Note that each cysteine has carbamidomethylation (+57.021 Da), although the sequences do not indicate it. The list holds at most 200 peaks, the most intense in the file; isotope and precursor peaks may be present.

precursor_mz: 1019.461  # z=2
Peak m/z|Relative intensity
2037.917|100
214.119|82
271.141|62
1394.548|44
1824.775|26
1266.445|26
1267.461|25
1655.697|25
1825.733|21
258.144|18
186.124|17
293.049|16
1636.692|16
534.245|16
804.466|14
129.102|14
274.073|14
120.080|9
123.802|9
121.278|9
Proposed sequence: NVGIFLKDDDEEEEEEK
ID confidence: highly likely
Next best: n/a
Mods: none
Molecular formula: C86H132N20O37
Calculated monoisotopic mass: 2036.9062 Da
Intensity explained: 76%
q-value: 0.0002
Residues the ladder does not order: N1-V2, I4-L6, D8-E13, E14-K17
Matched peaks:
ion	m/z
imm. F	120.080
y1-H2O	129.102
a2	186.124
b2	214.119
y2-H2O	258.144
b3	271.141
y4	534.245
y10	1266.445
y11	1394.548
y13-H2O	1636.692
y15	1824.775
p	2037.917

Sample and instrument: The study's record names Spodoptera frugiperda and Trichoplusia ni. Proteins were digested with trypsin. Processing: isotope clusters collapsed and converted to charge 1; other peaks left as measured.